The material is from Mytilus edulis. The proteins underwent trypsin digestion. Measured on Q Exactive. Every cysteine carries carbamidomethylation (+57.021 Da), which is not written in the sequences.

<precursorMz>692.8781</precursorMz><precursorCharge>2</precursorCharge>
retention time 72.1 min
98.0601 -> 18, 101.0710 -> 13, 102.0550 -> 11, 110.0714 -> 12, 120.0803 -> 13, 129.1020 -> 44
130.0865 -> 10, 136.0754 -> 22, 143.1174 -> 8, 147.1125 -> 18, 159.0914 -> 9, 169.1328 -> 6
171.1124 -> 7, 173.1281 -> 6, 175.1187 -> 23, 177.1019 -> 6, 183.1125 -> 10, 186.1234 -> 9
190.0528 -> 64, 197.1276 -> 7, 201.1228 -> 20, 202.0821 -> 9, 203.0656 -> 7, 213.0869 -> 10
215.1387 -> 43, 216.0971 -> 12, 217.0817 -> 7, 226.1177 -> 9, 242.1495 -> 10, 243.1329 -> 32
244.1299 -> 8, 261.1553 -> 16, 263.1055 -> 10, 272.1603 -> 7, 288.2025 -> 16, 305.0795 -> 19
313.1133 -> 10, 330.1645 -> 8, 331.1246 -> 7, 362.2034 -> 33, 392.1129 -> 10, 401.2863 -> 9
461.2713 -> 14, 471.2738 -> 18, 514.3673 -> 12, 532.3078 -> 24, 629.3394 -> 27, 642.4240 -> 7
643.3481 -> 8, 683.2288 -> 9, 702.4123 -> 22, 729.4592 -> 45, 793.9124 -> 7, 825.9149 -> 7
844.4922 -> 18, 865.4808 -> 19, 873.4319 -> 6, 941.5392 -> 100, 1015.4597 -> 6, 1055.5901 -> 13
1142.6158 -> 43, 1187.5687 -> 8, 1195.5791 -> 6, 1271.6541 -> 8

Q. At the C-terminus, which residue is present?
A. It is arginine (R).

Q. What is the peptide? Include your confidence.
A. IESNPDSQLILR
Match probability: 99%
Could also be: -

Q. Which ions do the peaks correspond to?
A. 101.07 = immonium Q | 102.06 = immonium E | 175.12 = y1+ | 215.14 = a2+ | 243.13 = b2+ | 288.20 = y2+ | 313.11 = int ESN-H2O | 330.16 = b3+ | 331.12 = int ESN | 401.29 = y3+ | 471.27 = y8++ | 514.37 = y4+ | 642.42 = y5+ | 729.46 = y6+ | 844.49 = y7+ | 941.54 = y8+ | 1055.59 = y9+ | 1142.62 = y10+ | 1271.65 = y11+

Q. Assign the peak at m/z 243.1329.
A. The m/z 243.1329 peak is b2+, meaning the first 2 residues (IE), charge 1+.

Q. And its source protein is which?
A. Fibronectin type-III domain-containing protein (MEDL_14975, A0A8S3R119), residues 5 to 16.

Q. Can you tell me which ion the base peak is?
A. m/z 941.5392 is assigned as y8+, that is, the last 8 residues (PDSQLILR), charge 1+.